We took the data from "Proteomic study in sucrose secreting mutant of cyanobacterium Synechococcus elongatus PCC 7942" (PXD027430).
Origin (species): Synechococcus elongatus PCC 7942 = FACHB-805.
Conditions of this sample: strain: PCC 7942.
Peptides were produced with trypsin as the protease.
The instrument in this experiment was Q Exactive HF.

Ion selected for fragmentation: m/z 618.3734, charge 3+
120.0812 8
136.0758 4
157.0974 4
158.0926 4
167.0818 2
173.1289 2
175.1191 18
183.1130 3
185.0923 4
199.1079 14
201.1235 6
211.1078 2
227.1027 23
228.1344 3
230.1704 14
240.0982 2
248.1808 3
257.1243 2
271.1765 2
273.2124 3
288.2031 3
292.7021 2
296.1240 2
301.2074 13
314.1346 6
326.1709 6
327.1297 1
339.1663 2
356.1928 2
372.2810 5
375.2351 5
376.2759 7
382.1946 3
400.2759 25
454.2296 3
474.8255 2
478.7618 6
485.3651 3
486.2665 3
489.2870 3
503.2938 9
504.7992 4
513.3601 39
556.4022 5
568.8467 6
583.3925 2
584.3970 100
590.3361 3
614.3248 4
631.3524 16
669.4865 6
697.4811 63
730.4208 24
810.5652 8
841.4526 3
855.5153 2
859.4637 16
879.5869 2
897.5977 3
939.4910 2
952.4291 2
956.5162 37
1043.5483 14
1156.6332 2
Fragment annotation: 157.0974 = int. SP-CO | 158.0926 = y1-NH3 | 167.0818 = int. SP-H2O | 173.1289 = int. LS-CO | 175.1191 = y1 | 183.1130 = int. LS-H2O | 185.0923 = int. SP | 199.1079 = int. PE-CO | 201.1235 = int. LS | 227.1027 = int. PE | 228.1344 = int. VQ | 230.1704 = tag ion | 257.1243 = int. QQ | 271.1765 = y2-NH3 | 273.2124 = a1 | 288.2031 = y2 | 296.1240 = int. SPE-H2O | 301.2074 = b1 | 314.1346 = int. SPE | 326.1709 = int. PEV | 356.1928 = int. VQQ | 372.2810 = a2 | 375.2351 = y3 | 400.2759 = b2 | 454.2296 = int. PEVQ | 478.7618 = y8++ | 485.3651 = a3 | 486.2665 = y4-NH3 | 503.2938 = y4 | 513.3601 = b3 | 556.4022 = a4 | 584.3970 = b4 | 614.3248 = y5-NH3 | 631.3524 = y5 | 669.4865 = a5 | 697.4811 = b5 | 730.4208 = y6 | 810.5652 = b6 | 841.4526 = y7-H2O | 859.4637 = y7 | 879.5869 = b7-H2O | 897.5977 = b7 | 939.4910 = y8-NH3 | 956.5162 = y8 | 1043.5483 = y9 | 1156.6332 = y10
Best hit: [TMT6plex]-AVLALLSPEVQQSIR (near certain, 99%)
Formula: C80[13C]4H146N21[15N]O24 | Calculated monoisotopic mass: 1852.0985 Da | Precursor mass error: -0.1 ppm | Intensity explained: 91% | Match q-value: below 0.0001 | From protein: DUF1400 domain-containing protein (Synpcc7942_0391, Q31R96) | Species: Synechococcus elongatus | Precursor neutral mass: 1852.098 Da | Stretches of unproven order: none